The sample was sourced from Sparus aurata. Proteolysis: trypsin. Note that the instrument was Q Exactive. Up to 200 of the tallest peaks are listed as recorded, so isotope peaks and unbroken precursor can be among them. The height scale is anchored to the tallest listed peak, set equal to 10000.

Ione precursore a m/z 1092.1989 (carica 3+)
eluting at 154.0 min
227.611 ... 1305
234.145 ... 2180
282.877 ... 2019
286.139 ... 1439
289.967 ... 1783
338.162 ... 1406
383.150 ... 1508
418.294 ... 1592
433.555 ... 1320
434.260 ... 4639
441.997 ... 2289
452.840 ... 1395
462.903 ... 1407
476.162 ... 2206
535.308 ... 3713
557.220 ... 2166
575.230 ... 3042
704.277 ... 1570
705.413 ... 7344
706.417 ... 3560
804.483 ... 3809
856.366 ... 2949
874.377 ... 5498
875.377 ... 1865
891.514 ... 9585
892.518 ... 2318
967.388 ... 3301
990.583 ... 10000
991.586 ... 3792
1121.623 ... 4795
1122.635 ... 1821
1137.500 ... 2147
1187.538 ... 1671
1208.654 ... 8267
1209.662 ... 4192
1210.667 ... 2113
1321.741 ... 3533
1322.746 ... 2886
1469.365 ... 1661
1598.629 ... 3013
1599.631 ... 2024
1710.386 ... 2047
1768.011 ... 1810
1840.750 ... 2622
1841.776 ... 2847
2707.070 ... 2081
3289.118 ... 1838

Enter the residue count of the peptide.
A total of 31 residues.

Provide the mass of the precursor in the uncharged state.
3273.575 Da, calculated as (m/z − 1.00728) × 3.

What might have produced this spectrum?
  SSDGEVEGLTDDYTELEILSMVSVGLTSLSK: 99%

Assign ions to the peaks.
y2 (234.145), y4 (434.260), y5 (535.308), y7 (705.413), y8 (804.483), y9 (891.514), y10 (990.583), y11 (1121.623), y12 (1208.654), y13 (1321.741), b5 (476.162), b6 (575.230), b7 (704.277), b9 (874.377), b15 (1598.629), b17 (1840.750), b6-H2O (557.220), b9-H2O (856.366), int. GEV (286.139), y7 iso1 (706.417), b9 iso1 (875.377), y9 iso1 (892.518), y10 iso1 (991.586), y11 iso1 (1122.635), y12 iso1 (1209.662), y12 iso2 (1210.667), y13 iso1 (1322.746), b15 iso1 (1599.631)

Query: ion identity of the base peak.
For m/z 990.583, the assignment is y10: the last 10 residues (VSVGLTSLSK), charge 1+.

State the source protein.
Acidic leucine-rich nuclear phosphoprotein 32 family member (LOC115581770, A0A671UWX8), residues 60 to 90.

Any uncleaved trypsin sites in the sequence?
No missed cleavages.